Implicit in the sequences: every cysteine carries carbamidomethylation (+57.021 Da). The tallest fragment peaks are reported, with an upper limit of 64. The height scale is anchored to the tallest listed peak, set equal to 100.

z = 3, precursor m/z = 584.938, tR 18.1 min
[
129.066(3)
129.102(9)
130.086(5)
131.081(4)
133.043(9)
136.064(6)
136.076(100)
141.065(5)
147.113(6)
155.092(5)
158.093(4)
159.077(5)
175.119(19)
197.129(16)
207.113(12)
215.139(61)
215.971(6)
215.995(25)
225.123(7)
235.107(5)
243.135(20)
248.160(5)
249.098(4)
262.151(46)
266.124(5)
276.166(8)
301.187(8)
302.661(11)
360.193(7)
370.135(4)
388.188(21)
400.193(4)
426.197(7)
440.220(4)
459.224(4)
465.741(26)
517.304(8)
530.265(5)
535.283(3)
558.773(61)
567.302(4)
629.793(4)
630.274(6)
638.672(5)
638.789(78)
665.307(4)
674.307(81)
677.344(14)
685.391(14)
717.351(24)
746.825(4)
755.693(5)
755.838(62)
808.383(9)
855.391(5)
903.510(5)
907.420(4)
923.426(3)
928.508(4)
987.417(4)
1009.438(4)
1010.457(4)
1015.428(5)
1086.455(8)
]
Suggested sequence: ELYACGEGRPGTAESR
Certainty: 99%
Theoretical neutral mass: 1751.7897 Da
Explained intensity: 72%
Protein: Annexin (EmuJ_000925300, A0A068YE52)
Position in protein: 222-237
Organism: Echinococcus multilocularis
Peaks accounted for:
[
129.066(3) (?)
129.102(9) (?)
130.086(5) (?)
131.081(4) (internal GT-28)
133.043(9) (imm. C(cam))
136.064(6) (?)
136.076(100) (imm. Y)
141.065(5) (internal GT-18)
147.113(6) (?)
155.092(5) (?)
158.093(4) (y1-17)
159.077(5) (internal GT)
175.119(19) (y1)
197.129(16) (?)
207.113(12) (internal YA-28)
215.139(61) (a2)
215.971(6) (?)
215.995(25) (?)
225.123(7) (b2-18)
235.107(5) (internal YA)
243.135(20) (b2)
248.160(5) (?)
249.098(4) (?)
262.151(46) (y2)
266.124(5) (?)
276.166(8) (?)
301.187(8) (?)
302.661(11) (?)
360.193(7) (?)
370.135(4) (?)
388.188(21) (b3-18)
400.193(4) (internal GEGR)
426.197(7) (?)
440.220(4) (?)
459.224(4) (b4-18)
465.741(26) (y9^2)
517.304(8) (?)
530.265(5) (y10^2)
535.283(3) (?)
558.773(61) (y11^2)
567.302(4) (?)
629.793(4) (?)
630.274(6) (y12-17^2)
638.672(5) (?)
638.789(78) (y12^2)
665.307(4) (y13-18^2)
674.307(81) (y13^2)
677.344(14) (?)
685.391(14) (?)
717.351(24) (y7)
746.825(4) (?)
755.693(5) (?)
755.838(62) (y14^2)
808.383(9) (?)
855.391(5) (?)
903.510(5) (?)
907.420(4) (?)
923.426(3) (?)
928.508(4) (?)
987.417(4) (?)
1009.438(4) (?)
1010.457(4) (?)
1015.428(5) (?)
1086.455(8) (?)
]

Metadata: Origin (species): Echinococcus multilocularis. The sample: material: metacestode vesicle tissue; method: nanoLC C18, Q Exactive, data-dependent label-free. Peptides were generated by digestion with trypsin. The spectra were recorded with HCD fragmentation.